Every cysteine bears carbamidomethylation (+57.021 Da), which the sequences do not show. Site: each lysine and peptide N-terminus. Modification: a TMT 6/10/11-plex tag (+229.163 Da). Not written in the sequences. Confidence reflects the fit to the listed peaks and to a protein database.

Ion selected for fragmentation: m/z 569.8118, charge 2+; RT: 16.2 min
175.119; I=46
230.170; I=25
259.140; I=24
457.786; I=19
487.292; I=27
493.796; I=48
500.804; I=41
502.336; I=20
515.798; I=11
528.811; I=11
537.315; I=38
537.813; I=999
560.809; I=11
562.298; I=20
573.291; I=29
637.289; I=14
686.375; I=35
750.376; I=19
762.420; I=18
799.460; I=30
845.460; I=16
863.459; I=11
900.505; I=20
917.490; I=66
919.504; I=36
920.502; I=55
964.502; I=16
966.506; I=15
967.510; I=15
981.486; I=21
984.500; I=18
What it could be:
#1 M[Oxidation]MEIITR [probable, 85%]
Theoretical neutral mass: 1137.6089 Da
Precursor error: +0.1 ppm
Share of listed intensity explained: 74%
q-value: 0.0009
From protein: Small ribosomal subunit protein eS1 (CHLREDRAFT_168484, A8HS48)
Taxon: Chlamydomonas reinhardtii
Residues the ladder does not order: M2-E3
Peak identities:
175.119; I=46 = y1
230.170; I=25 = whole tag
259.140; I=24 = y2-NH3
457.786; I=19 = n/a
487.292; I=27 = n/a
493.796; I=48 = n/a
500.804; I=41 = n/a
502.336; I=20 = y4
515.798; I=11 = n/a
528.811; I=11 = n/a
537.315; I=38 = n/a
537.813; I=999 = prec-CH4SO^2+
560.809; I=11 = prec-H2O^2+
562.298; I=20 = n/a
573.291; I=29 = b3-CH4SO
637.289; I=14 = b3
686.375; I=35 = b4-CH4SO
750.376; I=19 = b4
762.420; I=18 = y6
799.460; I=30 = b5-CH4SO
845.460; I=16 = n/a
863.459; I=11 = b5
900.505; I=20 = b6-CH4SO
917.490; I=66 = n/a
919.504; I=36 = n/a
920.502; I=55 = n/a
964.502; I=16 = b6
966.506; I=15 = n/a
967.510; I=15 = n/a
981.486; I=21 = n/a
984.500; I=18 = n/a

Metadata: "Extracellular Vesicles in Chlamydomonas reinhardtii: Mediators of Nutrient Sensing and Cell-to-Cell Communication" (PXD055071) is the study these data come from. The sample is from Chlamydomonas reinhardtii. The sample: material: extracellular vesicles from culture medium. Proteolysis: trypsin. Run on Orbitrap Fusion, fragmented with HCD.